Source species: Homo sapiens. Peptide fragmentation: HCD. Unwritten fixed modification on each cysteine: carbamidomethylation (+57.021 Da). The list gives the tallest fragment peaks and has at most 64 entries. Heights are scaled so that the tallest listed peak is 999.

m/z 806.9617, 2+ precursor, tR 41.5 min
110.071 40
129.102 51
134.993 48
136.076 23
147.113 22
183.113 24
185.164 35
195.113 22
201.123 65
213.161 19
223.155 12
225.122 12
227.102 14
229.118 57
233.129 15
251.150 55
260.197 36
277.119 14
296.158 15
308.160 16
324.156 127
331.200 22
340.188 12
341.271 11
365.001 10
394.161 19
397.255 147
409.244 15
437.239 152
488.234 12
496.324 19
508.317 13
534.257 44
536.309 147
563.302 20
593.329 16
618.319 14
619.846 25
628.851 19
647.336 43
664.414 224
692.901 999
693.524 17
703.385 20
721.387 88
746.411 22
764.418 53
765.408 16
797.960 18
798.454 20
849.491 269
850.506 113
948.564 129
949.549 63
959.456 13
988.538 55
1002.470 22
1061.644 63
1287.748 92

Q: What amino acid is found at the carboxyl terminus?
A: Lysine, K.

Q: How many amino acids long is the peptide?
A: Residues: 15.

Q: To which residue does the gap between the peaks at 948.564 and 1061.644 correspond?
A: A residue mass of 113.084, that of leucine or isoleucine (L/I), matches the observed gap of 113.080.

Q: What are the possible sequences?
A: {"EVPPELVGQPAVHLK": 0.90}

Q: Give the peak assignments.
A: 692.901 -> y13++, 849.491 -> y8, 664.414 -> y6, 437.239 -> PPEL internal, 536.309 -> PPELV internal, 397.255 -> y3, 948.564 -> y9, 324.156 -> PPE internal, 1287.748 -> y12, 201.123 -> a2, 1061.644 -> y10, 229.118 -> b2, 251.150 -> HL internal, 764.418 -> b7, 129.102 -> y1-H2O, 534.257 -> b5-H2O, 647.336 -> b6-H2O, 110.071 -> H immonium, 260.197 -> y2, 185.164 -> LV-CO internal, 746.411 -> b7-H2O, 147.113 -> y1, 195.113 -> PP internal, 213.161 -> LV internal, 496.324 -> y4, 308.160 -> b3-H2O, 593.329 -> PPELVG internal, 227.102 -> PE internal, 340.188 -> PEL internal, 223.155 -> HL-CO internal

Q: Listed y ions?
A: y1, y2, y3, y4, y6, y8, y9, y10, y12 and y13.